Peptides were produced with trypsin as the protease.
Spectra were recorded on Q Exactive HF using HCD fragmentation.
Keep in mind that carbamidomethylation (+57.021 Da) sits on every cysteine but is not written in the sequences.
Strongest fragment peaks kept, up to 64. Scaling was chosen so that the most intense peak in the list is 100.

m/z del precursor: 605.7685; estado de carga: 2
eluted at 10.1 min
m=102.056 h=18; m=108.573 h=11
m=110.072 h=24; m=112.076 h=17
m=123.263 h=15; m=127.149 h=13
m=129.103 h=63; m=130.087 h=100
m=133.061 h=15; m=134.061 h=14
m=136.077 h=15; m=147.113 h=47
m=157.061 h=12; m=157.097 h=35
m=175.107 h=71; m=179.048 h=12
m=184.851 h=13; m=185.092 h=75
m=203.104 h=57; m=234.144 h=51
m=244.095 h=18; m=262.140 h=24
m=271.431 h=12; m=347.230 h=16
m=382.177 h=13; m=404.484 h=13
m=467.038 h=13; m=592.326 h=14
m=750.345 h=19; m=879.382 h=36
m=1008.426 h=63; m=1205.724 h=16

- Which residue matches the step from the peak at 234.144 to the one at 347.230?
  The step is 113.086; leucine or isoleucine (L/I) has residue mass 113.084 and matches it.

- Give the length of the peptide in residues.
  10 residues long.

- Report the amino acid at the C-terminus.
  K = lysine.

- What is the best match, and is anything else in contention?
  TTEECNEISK
Estimated probability: 0.99

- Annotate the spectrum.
  147.113 -> y(1); 234.144 -> y(2); 347.230 -> y(3); 750.345 -> y(6); 879.382 -> y(7); 1008.426 -> y(8); 203.104 -> b(2); 129.103 -> y(1)-H2O; 130.087 -> y(1)-NH3; 185.092 -> b(2)-H2O; 175.107 -> a(2); 244.095 -> NE internal; 102.056 -> immonium E

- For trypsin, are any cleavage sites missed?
  No site was missed.

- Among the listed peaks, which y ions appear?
  y1, y2, y3, y6, y7 and y8.

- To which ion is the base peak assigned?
  The identity of the m/z 130.087 peak is y(1)-NH3: the last residue (K), charge 1+ after loss of ammonia.

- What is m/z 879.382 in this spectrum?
  The peak at m/z 879.382 is y(7): the last 7 residues (ECNEISK), charge 1+.